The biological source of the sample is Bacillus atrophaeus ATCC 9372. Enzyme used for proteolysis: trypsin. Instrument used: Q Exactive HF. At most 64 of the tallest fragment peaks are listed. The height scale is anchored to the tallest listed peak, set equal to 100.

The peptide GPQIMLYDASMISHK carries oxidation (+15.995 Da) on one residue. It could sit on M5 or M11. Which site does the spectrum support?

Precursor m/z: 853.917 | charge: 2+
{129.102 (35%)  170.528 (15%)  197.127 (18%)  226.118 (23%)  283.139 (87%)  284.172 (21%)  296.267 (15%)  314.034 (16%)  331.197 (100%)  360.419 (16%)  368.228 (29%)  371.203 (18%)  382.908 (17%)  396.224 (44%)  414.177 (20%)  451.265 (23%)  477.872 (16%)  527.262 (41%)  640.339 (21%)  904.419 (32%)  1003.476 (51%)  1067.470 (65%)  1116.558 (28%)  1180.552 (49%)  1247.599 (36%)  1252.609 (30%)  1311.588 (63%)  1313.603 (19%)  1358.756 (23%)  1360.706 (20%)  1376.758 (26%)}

The modification sits at M11, so the peptide is GPQIMLYDASM[Oxidation]ISHK. Agreement with b5 at 527.262, y9 at 1067.470 and y10 at 1180.552 is found for M11 but not for M5.

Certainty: 99%
Ion assignments:
129.102  y1-H2O
226.118  internal PQ
283.139  b3
284.172  y2
368.228  a4
371.203  y3
396.224  b4
527.262  b5
640.339  b6
904.419  y8
1003.476  y9-CH4SO
1067.470  y9
1116.558  y10-CH4SO
1180.552  y10
1247.599  y11-CH4SO
1311.588  y11